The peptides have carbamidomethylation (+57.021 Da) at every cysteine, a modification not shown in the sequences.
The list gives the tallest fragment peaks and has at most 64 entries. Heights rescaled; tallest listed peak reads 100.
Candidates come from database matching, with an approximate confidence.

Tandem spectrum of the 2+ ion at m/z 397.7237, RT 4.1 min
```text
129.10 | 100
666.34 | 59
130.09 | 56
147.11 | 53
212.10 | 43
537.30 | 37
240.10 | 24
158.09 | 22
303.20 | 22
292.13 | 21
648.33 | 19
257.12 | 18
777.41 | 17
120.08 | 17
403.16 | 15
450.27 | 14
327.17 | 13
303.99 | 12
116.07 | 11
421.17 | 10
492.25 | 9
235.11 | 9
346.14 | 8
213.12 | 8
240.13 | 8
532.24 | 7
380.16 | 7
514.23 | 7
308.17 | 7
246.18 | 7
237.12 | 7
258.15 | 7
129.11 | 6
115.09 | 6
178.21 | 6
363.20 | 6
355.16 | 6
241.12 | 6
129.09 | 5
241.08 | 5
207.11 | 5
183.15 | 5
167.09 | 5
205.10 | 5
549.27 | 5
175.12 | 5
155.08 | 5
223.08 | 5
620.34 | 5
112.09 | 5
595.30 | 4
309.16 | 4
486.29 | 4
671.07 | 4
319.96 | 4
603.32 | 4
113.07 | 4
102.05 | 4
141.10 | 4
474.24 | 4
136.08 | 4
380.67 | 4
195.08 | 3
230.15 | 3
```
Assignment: KESFGVK - almost certain
Chemical formula: C36H59N9O11 | Mass error: -0.7 ppm | Matched intensity: 61% | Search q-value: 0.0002 | Residues the ladder does not order: none
Assignments:
* 147.11 = y1
* 246.18 = y2
* 303.20 = y3
* 450.27 = y4
* 537.30 = y5
* 666.34 = y6
* 258.15 = b2
* 492.25 = b4
* 549.27 = b5
* 648.33 = b6
* 129.10 = y1-H2O
* 130.09 = y1-NH3
* 240.13 = b2-H2O
* 241.12 = b2-NH3
* 327.17 = b3-H2O
* 474.24 = b4-H2O
* 532.24 = b5-NH3
* 230.15 = a2
* 620.34 = a6
* 205.10 = internal-FG
* 207.11 = internal-SF-CO
* 235.11 = internal-SF
* 292.13 = internal-SFG
* 421.17 = internal-ESFG
* 102.05 = E immonium
* 120.08 = F immonium

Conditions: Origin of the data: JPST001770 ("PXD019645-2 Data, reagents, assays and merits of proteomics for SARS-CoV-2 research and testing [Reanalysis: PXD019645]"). Proteins were proteolysed with trypsin. Recorded on Orbitrap Fusion Lumos.